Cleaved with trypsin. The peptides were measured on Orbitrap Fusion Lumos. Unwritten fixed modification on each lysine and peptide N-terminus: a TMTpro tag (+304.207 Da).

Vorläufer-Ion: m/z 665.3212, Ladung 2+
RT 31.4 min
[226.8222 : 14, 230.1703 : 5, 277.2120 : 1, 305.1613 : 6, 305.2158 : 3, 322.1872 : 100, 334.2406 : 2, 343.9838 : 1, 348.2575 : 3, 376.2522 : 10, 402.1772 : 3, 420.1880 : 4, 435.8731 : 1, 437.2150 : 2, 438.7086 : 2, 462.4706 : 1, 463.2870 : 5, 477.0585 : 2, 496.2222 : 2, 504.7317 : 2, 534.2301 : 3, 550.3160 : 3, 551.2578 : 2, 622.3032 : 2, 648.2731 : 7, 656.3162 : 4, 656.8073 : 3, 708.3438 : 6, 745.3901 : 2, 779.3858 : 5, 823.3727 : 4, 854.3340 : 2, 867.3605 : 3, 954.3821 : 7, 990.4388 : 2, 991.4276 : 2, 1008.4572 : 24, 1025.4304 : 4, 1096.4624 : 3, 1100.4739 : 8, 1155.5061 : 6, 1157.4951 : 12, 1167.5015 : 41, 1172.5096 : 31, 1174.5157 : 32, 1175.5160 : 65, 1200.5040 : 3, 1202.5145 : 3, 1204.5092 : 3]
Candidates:
  ASSDNNDFR, firm
Elemental formula: C48[13C]7H85N15[15N]2O21 | Calculated monoisotopic mass: 1328.6281 Da | Backbone bonds with an ion: 6 of 8 | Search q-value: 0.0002
Peak identities: 305.1613 y2-NH3, 305.2158 whole tag, 322.1872 y2, 348.2575 a1, 376.2522 b1, 420.1880 y3-NH3, 437.2150 y3, 463.2870 b2, 534.2301 y4-NH3, 550.3160 b3, 551.2578 y4, 648.2731 y5-NH3, 656.3162 parent-H2O++, 656.8073 parent-NH3++, 779.3858 b5, 867.3605 y7, 990.4388 b7-H2O, 991.4276 b7-NH3, 1008.4572 b7